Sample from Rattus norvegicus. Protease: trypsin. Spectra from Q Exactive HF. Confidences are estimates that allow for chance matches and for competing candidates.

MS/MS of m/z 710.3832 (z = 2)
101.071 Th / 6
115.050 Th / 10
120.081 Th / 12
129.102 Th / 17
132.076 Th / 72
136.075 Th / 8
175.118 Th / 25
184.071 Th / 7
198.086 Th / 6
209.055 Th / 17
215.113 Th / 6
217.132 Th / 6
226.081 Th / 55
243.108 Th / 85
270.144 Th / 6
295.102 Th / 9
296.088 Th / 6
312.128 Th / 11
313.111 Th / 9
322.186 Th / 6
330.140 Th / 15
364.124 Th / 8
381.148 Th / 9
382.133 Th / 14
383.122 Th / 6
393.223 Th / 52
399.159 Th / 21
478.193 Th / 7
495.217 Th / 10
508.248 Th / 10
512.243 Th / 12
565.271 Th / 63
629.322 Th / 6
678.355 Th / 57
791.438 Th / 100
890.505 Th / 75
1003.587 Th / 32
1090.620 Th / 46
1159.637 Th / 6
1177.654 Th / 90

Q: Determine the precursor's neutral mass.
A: Result 1418.752 Da; calc: (m/z − 1.00728) × 2.

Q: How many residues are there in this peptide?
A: Peptide length = 13 residues.

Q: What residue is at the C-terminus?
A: The residue is arginine (R).

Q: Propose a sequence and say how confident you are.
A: NQSSLVLIGDAFR (99%)

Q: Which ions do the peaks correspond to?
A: [(101.071, "immonium Q"), (120.081, "immonium F"), (175.118, "y1"), (215.113, "a2"), (226.081, "b2-NH3"), (243.108, "b2"), (312.128, "b3-H2O"), (313.111, "b3-NH3"), (322.186, "y2"), (330.140, "b3"), (393.223, "y3"), (399.159, "b4-H2O"), (508.248, "y4"), (512.243, "b5-H2O"), (565.271, "y5"), (629.322, "b6"), (678.355, "y6"), (791.438, "y7"), (890.505, "y8"), (1003.587, "y9"), (1090.620, "y10"), (1159.637, "y11-H2O"), (1177.654, "y11")]

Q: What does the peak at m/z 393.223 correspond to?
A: What appears at m/z 393.223 is y3, namely the last 3 residues (AFR), charge 1+.

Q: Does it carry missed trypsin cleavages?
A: Missed cleavages: none.

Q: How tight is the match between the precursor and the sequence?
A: Calculation gives m/z 710.3832, hence an error of 0.0 ppm.